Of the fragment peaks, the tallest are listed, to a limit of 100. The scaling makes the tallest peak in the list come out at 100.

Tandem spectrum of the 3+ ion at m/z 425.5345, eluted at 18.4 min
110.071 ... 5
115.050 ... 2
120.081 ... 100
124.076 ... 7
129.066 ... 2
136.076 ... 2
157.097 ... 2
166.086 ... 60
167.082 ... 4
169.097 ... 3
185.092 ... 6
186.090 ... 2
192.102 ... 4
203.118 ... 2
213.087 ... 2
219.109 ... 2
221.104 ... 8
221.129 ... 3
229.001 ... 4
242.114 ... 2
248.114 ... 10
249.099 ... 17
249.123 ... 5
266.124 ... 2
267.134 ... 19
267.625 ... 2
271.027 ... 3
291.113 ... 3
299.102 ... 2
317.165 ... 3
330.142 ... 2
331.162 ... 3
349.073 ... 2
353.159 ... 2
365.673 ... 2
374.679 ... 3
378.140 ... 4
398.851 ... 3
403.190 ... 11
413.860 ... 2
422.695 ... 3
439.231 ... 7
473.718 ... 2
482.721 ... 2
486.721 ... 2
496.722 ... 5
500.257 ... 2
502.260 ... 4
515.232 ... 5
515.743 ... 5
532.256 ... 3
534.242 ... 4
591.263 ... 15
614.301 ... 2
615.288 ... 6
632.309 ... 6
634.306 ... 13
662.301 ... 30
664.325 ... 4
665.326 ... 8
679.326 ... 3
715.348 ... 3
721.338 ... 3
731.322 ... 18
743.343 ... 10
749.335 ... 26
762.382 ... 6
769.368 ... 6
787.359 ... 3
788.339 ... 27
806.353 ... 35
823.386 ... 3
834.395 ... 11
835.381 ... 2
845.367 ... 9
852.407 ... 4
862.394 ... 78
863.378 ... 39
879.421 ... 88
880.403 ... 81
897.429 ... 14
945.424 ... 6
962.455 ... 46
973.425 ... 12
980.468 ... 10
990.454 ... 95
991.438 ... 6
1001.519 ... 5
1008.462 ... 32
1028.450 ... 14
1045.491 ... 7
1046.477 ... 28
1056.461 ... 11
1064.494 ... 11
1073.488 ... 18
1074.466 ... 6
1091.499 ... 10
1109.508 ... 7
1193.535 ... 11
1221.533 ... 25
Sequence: QHERGASGGQTF
Posterior probability: 99%
Alternatives: none
PTMs: none
Formula: C52H79N19O19
Theoretical neutral mass: 1273.5800 Da
Precursor error: +1.3 ppm
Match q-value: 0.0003
Protein match: Integrator complex subunit 1 (INTS1, Q8N201)
Taxon: Homo sapiens
Residues the ladder does not order: Q1-H2, E3-A6, S7-G8
Matched peaks: 120.081 -> F immonium, 990.454 -> b10-H2O, 880.403 -> b9, 862.394 -> b9-H2O, 166.086 -> y1, 863.378 -> b9-NH3, 806.353 -> b8-NH3, 1008.462 -> b10, 662.301 -> b6-NH3, 749.335 -> b7-NH3, 267.134 -> y2, 249.099 -> b2-NH3, 591.263 -> b5-NH3, 403.190 -> b8-H2O²⁺, 980.468 -> a10, 248.114 -> b2-H2O, 1091.499 -> b11-H2O, 1109.508 -> b11, 991.438 -> b10-NH3, 110.071 -> H immonium, 496.722 -> y10-NH3²⁺, 249.123 -> y2-H2O, 852.407 -> a9, 378.140 -> b3-NH3, 534.242 -> b4-NH3, 679.326 -> b6, 374.679 -> b7-H2O²⁺, 331.162 -> b6-H2O²⁺, 823.386 -> b8, 267.625 -> b4-NH3²⁺, 186.090 -> GQ internal, 115.050 -> GG internal, 129.066 -> GA internal, 330.142 -> SGGQ internal, 266.124 -> b2

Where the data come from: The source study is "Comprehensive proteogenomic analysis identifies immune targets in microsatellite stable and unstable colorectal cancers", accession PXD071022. The sample comes from Homo sapiens. Sample details: material: primary tumor tissue (colon); clinical group: colorectal adenocarcinoma; extract: HLA class I peptides (W6/32 immunoprecipitation). No protease was used to prepare these peptides. Data were collected on Orbitrap Ascend.